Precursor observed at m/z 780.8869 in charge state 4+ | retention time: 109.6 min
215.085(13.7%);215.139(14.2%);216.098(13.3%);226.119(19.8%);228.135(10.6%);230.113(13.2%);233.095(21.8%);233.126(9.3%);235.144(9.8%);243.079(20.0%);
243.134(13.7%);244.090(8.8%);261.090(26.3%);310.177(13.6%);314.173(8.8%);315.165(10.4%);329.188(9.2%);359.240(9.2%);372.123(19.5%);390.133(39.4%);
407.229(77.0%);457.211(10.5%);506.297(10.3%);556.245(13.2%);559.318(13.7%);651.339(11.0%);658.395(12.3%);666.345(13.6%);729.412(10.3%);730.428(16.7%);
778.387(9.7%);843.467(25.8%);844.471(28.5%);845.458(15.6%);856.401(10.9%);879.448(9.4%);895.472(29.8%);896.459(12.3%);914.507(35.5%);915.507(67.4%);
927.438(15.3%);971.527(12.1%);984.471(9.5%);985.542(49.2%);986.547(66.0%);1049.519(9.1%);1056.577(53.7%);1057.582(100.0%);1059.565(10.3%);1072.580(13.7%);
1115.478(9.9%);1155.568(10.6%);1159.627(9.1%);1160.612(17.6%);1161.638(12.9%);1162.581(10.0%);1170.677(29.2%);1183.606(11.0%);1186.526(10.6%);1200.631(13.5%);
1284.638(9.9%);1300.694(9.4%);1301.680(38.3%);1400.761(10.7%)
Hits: {"ATAGTGTSMHLAGAMFSQVTQTNLTHVPYK": "probable"}
PTMs: none | Error: +0.5 ppm | Backbone bonds with an ion: 8 of 29 | Neutral mass: 3119.518 Da | Specificity: one end was not made by the enzyme | Order not shown by the fragments: A1-Q18, N23-H26, Y29-K30
Peak assignments: b3-H2O (226.119) | y2 (310.177) | y3 (407.229) | y4 (506.297) | y11 2+ (651.339) | y8 (971.527) | y9 (1072.580) | y10-NH3 (1183.606) | y10 (1200.631) | y11-NH3 (1284.638) | y11 (1301.680) | y12 (1400.761)

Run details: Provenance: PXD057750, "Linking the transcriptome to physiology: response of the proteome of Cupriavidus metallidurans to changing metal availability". The sample was taken from Cupriavidus metallidurans CH34. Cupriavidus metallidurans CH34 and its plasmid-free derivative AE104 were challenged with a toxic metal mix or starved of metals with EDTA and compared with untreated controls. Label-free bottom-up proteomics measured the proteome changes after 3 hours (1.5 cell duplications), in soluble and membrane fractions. Recorded for this sample: medium: Tris-buffered mineral salt medium with sodium gluconate. Digestion was done with trypsin. Spectra were acquired by HCD fragmentation; the instrument was Orbitrap Exploris 480.